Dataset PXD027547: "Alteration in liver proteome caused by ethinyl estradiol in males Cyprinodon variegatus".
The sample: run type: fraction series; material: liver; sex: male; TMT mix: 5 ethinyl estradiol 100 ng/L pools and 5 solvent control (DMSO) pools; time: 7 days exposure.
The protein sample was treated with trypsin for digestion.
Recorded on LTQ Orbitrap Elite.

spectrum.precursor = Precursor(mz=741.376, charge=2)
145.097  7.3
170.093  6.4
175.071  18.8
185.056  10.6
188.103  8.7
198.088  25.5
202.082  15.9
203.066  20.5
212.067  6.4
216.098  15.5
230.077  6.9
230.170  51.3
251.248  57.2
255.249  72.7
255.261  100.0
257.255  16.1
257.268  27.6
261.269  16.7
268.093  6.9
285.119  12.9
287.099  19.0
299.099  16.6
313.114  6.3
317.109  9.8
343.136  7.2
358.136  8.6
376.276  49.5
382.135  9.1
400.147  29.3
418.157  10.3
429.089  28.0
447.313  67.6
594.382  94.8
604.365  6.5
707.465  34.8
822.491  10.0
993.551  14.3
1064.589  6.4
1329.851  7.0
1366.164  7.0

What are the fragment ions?
y1 +K(+229.16) 376.276
y2 +A 447.313
y3 +F 594.382
y4 +I 707.465
y5 +D 822.491
y7 +GN 993.551
y8 +A 1064.589
b2 +DS 203.066
b3 +N 317.109
b4 +T 418.157
b2-H2O 185.056
b3-H2O 299.099
b4-H2O 400.147
a2 175.071
internal-NT-CO 188.103
internal-NT-H2O 198.088
internal-SN 202.082
internal-NT 216.098
internal-ND 230.077
internal-GND 287.099
internal-AGND 358.136
tag ion 230.170

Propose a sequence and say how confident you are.
DSNTAGNDIFAK(+229.16) (0.99)

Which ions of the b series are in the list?
b2, b3 and b4.

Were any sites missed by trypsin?
None present.